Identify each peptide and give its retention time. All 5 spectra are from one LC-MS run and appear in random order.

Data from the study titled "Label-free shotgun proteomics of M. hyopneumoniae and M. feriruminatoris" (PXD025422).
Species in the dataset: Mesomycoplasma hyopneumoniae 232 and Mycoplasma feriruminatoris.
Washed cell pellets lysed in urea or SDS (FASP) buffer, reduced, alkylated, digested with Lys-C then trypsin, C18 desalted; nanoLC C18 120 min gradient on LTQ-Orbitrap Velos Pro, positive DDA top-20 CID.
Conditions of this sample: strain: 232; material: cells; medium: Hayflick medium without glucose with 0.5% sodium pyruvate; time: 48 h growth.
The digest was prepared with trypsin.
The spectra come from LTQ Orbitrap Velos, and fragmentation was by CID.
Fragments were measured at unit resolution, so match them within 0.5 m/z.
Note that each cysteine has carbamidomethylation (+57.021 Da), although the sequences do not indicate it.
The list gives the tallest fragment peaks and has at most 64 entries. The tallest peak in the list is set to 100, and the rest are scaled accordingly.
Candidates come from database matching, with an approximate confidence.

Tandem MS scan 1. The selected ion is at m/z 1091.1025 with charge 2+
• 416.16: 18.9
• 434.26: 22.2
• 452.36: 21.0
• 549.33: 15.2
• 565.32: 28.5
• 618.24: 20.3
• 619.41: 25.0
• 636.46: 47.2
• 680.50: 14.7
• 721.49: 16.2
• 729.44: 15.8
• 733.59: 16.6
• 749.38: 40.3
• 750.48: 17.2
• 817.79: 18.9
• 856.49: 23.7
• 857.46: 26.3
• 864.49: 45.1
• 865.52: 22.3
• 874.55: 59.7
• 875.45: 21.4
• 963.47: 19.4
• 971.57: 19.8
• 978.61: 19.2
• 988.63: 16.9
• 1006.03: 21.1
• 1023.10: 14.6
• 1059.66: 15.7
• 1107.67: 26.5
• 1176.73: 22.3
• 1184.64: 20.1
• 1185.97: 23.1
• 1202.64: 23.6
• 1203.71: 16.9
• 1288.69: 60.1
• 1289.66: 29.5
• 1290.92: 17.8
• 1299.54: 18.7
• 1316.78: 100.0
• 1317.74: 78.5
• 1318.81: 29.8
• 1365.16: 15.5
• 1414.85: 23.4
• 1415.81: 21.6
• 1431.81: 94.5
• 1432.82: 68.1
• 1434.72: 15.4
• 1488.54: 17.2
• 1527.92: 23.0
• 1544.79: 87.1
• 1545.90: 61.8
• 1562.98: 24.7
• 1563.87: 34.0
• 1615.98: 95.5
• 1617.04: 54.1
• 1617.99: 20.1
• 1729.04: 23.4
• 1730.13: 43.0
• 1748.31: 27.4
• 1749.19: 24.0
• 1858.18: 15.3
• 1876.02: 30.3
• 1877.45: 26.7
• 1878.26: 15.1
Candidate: PLLQIALDNQSIQEAIESAK
Certainty: 90%
Peaks accounted for:
y4 434.26
y6 618.24
y9 988.63
y12 1317.74
y13 1432.82
y14 1545.90
y16 1730.13
y17 1858.18
b4 452.36
b5 565.32
b6 636.46
b7 749.38
b8 864.49
b9 978.61
b13 1434.72
b14 1563.87
y7-H2O 729.44
y8-H2O 857.46
y9-NH3 971.57
y13-H2O 1414.85
y14-H2O 1527.92
b6-NH3 619.41
b11-NH3 1176.73
b12-H2O 1288.69
a7 721.49
b7 iso1 750.48
b8 iso1 865.52
b12-H2O iso1 1289.66
y12 iso1 1318.81
y13-H2O iso1 1415.81
Recorded at 101.6 min

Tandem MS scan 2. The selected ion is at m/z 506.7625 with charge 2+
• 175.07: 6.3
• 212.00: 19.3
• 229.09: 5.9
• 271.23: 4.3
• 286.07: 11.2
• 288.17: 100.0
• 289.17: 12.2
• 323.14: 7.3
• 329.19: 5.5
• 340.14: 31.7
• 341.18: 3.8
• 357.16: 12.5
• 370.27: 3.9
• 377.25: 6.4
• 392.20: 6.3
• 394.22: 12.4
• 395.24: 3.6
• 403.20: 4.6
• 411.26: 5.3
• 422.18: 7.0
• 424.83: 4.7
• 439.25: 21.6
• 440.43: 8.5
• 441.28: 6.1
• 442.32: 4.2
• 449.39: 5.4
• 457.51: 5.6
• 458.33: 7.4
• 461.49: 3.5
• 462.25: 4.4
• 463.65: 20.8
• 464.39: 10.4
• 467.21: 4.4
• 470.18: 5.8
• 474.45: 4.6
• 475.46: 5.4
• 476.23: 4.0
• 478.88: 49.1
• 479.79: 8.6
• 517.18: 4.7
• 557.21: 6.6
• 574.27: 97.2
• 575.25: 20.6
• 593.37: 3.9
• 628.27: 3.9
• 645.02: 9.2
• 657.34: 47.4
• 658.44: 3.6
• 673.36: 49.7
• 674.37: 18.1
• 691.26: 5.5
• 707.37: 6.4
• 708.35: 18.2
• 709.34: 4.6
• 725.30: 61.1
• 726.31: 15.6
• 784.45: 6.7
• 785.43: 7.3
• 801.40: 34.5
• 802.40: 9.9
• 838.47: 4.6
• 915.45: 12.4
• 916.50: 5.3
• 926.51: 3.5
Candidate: PNQVGNDIR
Certainty: 99%
Peaks accounted for:
y1 175.07
y2 288.17
y3 403.20
y4 517.18
y5 574.27
y6 673.36
y7 801.40
y8 915.45
y8^2 458.33
b2 212.00
b3 340.14
b4 439.25
b7 725.30
b8 838.47
y2-NH3 271.23
y5-NH3 557.21
y7-NH3 784.45
b3-NH3 323.14
b4-NH3 422.18
b7-H2O 707.37
b7-NH3 708.35
a4 411.26
b4 iso1 440.43
y5 iso1 575.25
y6 iso1 674.37
b7-NH3 iso1 709.34
b7 iso1 726.31
y7 iso1 802.40
y8 iso1 916.50
Recorded at 25.5 min

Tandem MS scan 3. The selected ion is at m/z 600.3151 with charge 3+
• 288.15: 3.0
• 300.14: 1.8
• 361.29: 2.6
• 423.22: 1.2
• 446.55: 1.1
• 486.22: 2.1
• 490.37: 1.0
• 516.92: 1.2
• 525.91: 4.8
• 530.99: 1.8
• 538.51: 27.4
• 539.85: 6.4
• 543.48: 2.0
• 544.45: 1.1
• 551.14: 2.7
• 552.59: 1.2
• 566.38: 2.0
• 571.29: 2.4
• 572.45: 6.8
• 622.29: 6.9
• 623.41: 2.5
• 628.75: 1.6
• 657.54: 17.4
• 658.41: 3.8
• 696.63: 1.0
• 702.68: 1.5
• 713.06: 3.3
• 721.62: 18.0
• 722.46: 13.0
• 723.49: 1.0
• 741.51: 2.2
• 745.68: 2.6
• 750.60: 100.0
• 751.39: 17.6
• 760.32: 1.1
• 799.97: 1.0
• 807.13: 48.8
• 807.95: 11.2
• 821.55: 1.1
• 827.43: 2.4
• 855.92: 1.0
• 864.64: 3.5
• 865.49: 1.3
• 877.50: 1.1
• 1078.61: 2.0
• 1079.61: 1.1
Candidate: ADIGEGLHEGVVAQIYK
Certainty: 99%
Peaks accounted for:
y4 551.14
y5 622.29
y6 721.62
y6^2 361.29
y10^2 572.45
y12^2 657.54
y14^2 750.60
y15^2 807.13
y15^3 538.51
y16^2 864.64
b5 486.22
b11^2 539.85
b15^2 745.68
y13-H2O^2 713.06
y14-H2O^2 741.51
y5 iso1 623.41
Recorded at 68.8 min

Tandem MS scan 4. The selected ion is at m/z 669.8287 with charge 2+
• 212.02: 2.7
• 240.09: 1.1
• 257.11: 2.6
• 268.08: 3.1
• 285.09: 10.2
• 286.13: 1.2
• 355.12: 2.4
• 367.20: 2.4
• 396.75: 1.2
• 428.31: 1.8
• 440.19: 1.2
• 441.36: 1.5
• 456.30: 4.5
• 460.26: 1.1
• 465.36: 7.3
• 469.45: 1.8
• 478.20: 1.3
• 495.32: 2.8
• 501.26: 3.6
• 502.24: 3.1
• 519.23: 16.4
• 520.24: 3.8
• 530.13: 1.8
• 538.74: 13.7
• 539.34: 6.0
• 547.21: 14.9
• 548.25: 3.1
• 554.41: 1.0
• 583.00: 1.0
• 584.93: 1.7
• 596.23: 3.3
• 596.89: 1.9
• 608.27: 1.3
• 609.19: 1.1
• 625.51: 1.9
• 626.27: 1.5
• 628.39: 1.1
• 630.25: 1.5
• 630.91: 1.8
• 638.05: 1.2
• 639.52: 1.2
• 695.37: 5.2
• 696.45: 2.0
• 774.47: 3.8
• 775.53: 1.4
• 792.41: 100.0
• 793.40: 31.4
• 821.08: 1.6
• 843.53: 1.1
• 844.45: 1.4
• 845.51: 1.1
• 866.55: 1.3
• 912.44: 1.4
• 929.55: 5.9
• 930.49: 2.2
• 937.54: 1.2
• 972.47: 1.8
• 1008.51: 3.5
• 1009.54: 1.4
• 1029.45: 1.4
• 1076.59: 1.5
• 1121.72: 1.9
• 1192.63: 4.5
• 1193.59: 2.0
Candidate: FDFHPSIQGYK
Certainty: 99%
Peaks accounted for:
y3 367.20
y4 495.32
y6 695.37
y7 792.41
y8 929.55
y8^2 465.36
y9^2 538.74
y10^2 596.23
b4 547.21
b10 1192.63
y7-H2O 774.47
y8-H2O^2 456.30
a4 519.23
b4 iso1 548.25
y6 iso1 696.45
y7-H2O iso1 775.53
y7 iso1 793.40
y8 iso1 930.49
b10 iso1 1193.59
Recorded at 65.0 min

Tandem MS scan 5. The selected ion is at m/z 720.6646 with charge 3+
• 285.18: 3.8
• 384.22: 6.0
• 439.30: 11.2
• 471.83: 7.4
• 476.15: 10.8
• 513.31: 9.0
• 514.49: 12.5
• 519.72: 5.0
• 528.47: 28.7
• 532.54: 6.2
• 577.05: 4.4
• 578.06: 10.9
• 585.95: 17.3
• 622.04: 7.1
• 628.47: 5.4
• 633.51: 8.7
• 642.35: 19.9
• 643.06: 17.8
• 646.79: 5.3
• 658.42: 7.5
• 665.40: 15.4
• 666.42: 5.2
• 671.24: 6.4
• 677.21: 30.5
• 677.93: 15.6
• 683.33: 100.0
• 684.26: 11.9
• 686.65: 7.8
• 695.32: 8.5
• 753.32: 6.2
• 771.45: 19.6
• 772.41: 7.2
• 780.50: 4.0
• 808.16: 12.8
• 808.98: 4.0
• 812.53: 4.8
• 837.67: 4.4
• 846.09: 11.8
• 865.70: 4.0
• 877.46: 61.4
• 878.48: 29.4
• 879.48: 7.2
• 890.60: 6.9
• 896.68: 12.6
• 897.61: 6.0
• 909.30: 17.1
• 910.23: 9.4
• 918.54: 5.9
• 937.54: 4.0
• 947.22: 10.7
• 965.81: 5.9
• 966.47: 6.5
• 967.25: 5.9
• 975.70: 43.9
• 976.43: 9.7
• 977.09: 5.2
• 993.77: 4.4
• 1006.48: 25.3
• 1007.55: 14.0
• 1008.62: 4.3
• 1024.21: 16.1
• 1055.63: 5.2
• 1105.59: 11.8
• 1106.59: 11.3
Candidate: LPGTTWDFHVEPDNFNDR
Certainty: 99%
Peaks accounted for:
y5 665.40
y6 780.50
y7 877.46
y7^2 439.30
y8 1006.48
y9 1105.59
y10^2 622.04
y11^2 695.32
y13^2 846.09
y14^2 896.68
y15^2 947.22
y16^2 975.70
y17^2 1024.21
y17^3 683.33
b7 771.45
b8 918.54
b9 1055.63
b9^2 528.47
b10^2 578.06
b11^2 642.35
y17-H2O^3 677.21
b11-H2O^2 633.51
y5 iso1 666.42
b7 iso1 772.41
y7 iso1 878.48
y8 iso1 1007.55
Recorded at 81.1 min